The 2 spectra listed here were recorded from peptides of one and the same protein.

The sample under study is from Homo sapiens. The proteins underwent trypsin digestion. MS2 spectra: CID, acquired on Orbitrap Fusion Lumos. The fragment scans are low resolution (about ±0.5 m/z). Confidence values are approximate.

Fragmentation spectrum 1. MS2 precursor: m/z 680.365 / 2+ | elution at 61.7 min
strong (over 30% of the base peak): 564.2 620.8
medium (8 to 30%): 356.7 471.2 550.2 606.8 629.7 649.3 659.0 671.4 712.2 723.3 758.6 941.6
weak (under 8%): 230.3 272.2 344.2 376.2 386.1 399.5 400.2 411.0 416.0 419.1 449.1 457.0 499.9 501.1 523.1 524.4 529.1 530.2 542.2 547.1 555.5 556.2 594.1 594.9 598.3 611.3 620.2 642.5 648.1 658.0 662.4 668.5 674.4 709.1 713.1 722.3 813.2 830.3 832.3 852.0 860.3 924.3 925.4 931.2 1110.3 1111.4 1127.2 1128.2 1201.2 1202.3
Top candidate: (+229.16)-RNPDTQWIT [confident]
Annotated peaks:
  356.7 b4²⁺
  386.1 b1
  471.2 b6²⁺
  499.9 b2
  501.1 b2 M+1
  529.1 y4-H2O
  547.1 y4
  564.2 b7²⁺
  620.8 b8²⁺
  648.1 y5
  671.4 prec-H2O²⁺
  712.2 b4
  713.1 b4 M+1
  813.2 b5
  924.3 b6-NH3
  925.4 b6-NH3 M+1
  941.6 b6
  1110.3 b7-NH3
  1111.4 b7-NH3 M+1
  1127.2 b7
  1128.2 b7 M+1

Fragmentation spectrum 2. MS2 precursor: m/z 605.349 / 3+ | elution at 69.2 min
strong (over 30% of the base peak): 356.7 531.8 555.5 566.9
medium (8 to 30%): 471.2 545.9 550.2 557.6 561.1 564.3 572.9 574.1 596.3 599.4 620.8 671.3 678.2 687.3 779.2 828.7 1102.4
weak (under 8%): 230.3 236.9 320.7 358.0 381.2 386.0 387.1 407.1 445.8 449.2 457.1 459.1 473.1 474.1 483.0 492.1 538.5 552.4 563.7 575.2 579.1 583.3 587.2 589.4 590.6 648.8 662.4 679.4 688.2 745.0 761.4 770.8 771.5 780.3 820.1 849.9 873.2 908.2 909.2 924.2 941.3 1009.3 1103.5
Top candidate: (+229.16)-RNPDTQWITK(+229.16)P [confident]
Annotated peaks:
  356.7 b4²⁺
  358.0 a1
  386.0 b1
  407.1 b5²⁺
  471.2 b6²⁺
  473.1 y2
  555.5 b7-H2O²⁺ or b7-NH3²⁺
  564.3 b7²⁺
  566.9 b10³⁺
  574.1 y3
  575.2 y3 M+1
  579.1 b3-H2O
  599.4 prec-H2O³⁺
  620.8 b8²⁺
  671.3 b9²⁺
  687.3 y4
  688.2 y4 M+1
  849.9 b10²⁺
  873.2 y5
  941.3 b6
  1102.4 y7
  1103.5 y7 M+1

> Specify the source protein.
Large ribosomal subunit protein eL15 (RPL15, P61313).

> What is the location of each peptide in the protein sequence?
RNPDTQWIT (144-152), RNPDTQWITKP (144-154).

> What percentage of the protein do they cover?
11 out of 204 residues (5%).